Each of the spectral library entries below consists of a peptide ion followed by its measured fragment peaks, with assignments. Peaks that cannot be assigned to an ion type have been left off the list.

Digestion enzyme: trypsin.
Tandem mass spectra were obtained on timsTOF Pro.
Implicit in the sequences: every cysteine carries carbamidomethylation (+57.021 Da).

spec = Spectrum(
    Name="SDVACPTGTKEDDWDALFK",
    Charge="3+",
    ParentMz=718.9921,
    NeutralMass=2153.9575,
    m_z=[373.17,407.26,593.33,622.75,712.83,763.37,779.41,811.89,918.42,927.42,976.96,1009.45,1266.60,1424.67,1622.77,1764.79,1782.80,1853.84],
    y=[59,49,59,67,68,71,162,396,48,303,222,62,107,43,999,163,501,653],
    assignment=["b4","y3","y5","b12-17^2","y12^2","y13^2","y6","y14^2","y16-18^2","y16^2","y17^2","y8","y10","y12","y14","y15-18","y15","y16"]
)
P(correct): 99%

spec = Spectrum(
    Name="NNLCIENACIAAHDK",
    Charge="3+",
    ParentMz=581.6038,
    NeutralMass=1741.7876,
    m_z=[342.18,381.19,393.23,395.16,399.20,452.22,470.23,541.27,654.35,796.38,814.40,885.42],
    y=[145,130,124,97,169,98,98,999,338,104,408,249],
    assignment=["b3","y3-18","internal-IAAH","internal-AAHD","y3","y4-18","y4","y5","y6","y7-18","y7","y8"]
)
P(correct): 99%

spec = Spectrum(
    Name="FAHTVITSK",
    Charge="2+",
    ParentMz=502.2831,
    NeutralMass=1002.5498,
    m_z=[234.15,314.21,335.19,338.16,338.18,356.17,384.22,409.22,429.22,439.21,448.28,451.27,457.22,493.28,528.29,529.33,538.28,547.35,556.29,630.38,648.39,651.36,785.45,856.48],
    y=[192,402,579,588,469,853,237,311,559,856,672,508,669,127,150,138,999,383,528,122,715,299,318,113],
    assignment=["y2","internal-TVI","y3","b3-18","internal-HTV","b3","y7-18^2","internal-AHTV","b8^2","b4-18","y4","internal-HTVI","b4","parent-18^2","a5","y5-18","b5-18","y5","b5","y6-18","y6","b6-18","y7","y8"]
)
P(correct): 99%

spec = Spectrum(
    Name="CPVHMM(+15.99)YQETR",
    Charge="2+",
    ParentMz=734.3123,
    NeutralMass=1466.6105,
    m_z=[258.09,357.16,466.22,494.22,533.27,605.77,612.26,625.25,654.30,696.33,725.30,779.37,843.36,910.41,974.40,1047.46,1111.47,1193.50,1210.53,1467.61],
    y=[28,63,31,27,31,61,11,23,57,33,173,33,18,157,88,115,276,12,13,999],
    assignment=["b2","b3","a4","b4","y4","y9^2","internal-PVHMM(+15.99)","b5","y10^2","y5","parent-18^2","y6-64","y6","y7-64","y7","y8-64","y8","y9-17","y9","parent"]
)
P(correct): 99%